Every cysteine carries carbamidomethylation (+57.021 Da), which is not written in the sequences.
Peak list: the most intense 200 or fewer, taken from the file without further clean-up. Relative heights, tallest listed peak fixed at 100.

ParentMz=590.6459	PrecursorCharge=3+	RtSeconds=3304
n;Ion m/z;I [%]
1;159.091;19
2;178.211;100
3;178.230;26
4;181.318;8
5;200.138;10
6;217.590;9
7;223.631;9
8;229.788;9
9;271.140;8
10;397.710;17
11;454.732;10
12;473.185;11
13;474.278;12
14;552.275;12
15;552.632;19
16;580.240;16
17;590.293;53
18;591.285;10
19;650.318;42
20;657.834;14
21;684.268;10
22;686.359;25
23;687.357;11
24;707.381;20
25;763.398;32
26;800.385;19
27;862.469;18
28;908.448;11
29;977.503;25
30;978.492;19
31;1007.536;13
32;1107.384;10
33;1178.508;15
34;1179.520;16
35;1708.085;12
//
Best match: NK(gg)VSHIDVITAEMAK
Probability: 90%
Chemical formula: C75H128N22O25S; Calculated monoisotopic mass: 1768.9142 Da; Error: +1.0 ppm; Matched intensity: 32%; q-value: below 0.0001; Protein: Structural maintenance of chromosomes protein 3 (SMC3, Q9UQE7); Precursor neutral mass: 1768.916 Da
Ions assigned: 200.138 -> y2-H2O, 454.732 -> b7++, 552.632 -> y14+++, 650.318 -> y6, 657.834 -> y12++, 707.381 -> y13++, 763.398 -> y7, 862.469 -> y8, 908.448 -> b7, 977.503 -> y9, 1007.536 -> b8

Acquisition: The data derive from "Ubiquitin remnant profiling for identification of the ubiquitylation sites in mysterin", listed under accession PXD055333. Species sampled: Homo sapiens. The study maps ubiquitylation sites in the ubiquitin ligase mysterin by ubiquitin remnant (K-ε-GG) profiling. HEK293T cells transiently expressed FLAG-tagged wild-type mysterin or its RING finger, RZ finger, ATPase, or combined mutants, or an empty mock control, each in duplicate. Sample details: strain: HEK293T; material: cells; genotype: mysterin ATPase mutant (K2426A/K2775A) overexpression; extract: K-ε-GG ubiquitin remnant peptide enrichment. enzyme=trypsin. The peptide ions were fragmented by HCD; the mass spectrometer was Orbitrap Fusion Lumos.